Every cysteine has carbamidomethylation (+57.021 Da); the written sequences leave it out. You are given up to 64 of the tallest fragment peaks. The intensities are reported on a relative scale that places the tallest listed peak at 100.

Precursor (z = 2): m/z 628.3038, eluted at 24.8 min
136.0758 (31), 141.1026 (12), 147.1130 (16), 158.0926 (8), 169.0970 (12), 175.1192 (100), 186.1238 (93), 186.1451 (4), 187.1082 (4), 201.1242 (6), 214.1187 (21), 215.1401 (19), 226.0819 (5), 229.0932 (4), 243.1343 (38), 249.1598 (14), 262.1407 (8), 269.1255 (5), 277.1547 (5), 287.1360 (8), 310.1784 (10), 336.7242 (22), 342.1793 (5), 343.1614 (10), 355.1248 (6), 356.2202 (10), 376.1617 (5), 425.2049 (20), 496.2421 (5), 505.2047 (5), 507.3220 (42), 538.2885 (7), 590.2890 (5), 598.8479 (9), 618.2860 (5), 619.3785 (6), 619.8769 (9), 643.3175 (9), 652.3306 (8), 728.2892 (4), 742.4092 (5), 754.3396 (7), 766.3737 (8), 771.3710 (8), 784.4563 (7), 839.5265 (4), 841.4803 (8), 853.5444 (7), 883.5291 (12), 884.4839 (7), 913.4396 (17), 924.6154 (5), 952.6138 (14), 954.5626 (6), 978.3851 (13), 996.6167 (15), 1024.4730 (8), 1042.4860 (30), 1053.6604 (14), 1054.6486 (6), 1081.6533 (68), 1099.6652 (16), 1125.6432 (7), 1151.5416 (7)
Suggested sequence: NVEFNNIYDK - very high
PTMs: none
Precursor mass error: +4.0 ppm
Explained intensity: 32%
Bond coverage: 8 of 9
Measured neutral mass: 1254.593 Da
Order not shown by the fragments: N1-V2
Assignments: 136.0758 imm. Y, 147.1130 y1, 186.1238 a2, 214.1187 b2, 262.1407 y2, 342.1793 internal NNI, 343.1614 b3, 376.1617 internal FNN, 425.2049 y3, 505.2047 internal EFNN, 538.2885 y4, 652.3306 y5, 766.3737 y6, 913.4396 y7, 1024.4730 y8-18, 1042.4860 y8

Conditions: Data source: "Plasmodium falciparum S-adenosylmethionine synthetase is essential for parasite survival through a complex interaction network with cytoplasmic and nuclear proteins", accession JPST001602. Sample details: organism: Plasmodium falciparum; strain: NF54; extract: streptavidin pull-down of biotinylated proteins; method: nanoLC-MS/MS Orbitrap Exploris 480 DDA positive mode. Digestion was done with trypsin. MS2 fragmentation method: HCD.